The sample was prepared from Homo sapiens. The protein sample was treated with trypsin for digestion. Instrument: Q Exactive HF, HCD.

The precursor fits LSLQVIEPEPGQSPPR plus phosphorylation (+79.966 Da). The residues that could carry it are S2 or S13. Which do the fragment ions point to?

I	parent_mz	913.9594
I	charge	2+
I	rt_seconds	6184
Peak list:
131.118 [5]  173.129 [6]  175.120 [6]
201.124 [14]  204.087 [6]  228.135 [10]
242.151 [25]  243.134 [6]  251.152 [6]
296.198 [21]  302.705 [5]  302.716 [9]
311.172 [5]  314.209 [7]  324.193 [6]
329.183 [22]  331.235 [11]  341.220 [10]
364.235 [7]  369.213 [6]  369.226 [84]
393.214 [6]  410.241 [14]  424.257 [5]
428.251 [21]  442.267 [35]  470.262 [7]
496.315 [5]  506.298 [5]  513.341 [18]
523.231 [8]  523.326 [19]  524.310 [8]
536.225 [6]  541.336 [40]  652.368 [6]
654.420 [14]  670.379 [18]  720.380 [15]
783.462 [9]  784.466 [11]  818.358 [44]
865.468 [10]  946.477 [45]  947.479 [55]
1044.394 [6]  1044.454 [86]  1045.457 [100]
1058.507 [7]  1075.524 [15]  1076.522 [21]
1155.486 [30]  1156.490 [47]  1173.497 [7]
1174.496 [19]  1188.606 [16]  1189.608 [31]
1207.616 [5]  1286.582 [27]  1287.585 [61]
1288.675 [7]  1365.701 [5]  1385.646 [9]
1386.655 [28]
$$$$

Localized to S13: LSLQVIEPEPGQS[Phospho]PPR. There is a fit between b5 at 541.336, y7 at 818.358 and y9 at 1044.454 and S13, and none between b5 at 541.336, y7 at 818.358 and y9 at 1044.454 and S2.

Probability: 0.99
Identified fragments:
175.120 → y1
369.226 → y3
536.225 → y4
818.358 → y7
1044.454 → y9
1173.497 → y10
1286.582 → y11
1385.646 → y12
201.124 → b2
314.209 → b3
442.267 → b4
541.336 → b5
654.420 → b6
783.462 → b7
720.380 → y7-H3PO4
946.477 → y9-H3PO4
1075.524 → y10-H3PO4
1155.486 → y10-H2O
1188.606 → y11-H3PO4
296.198 → b3-H2O
424.257 → b4-H2O
523.326 → b5-H2O
524.310 → b5-NH3
173.129 → a2
513.341 → a5
228.135 → int. QV
242.151 → int. LQ
243.134 → int. IE
311.172 → int. SLQ-H2O
329.183 → int. SLQ
341.220 → int. LQV
428.251 → int. SLQV
470.262 → int. QVIE
1045.457 → y9 isotope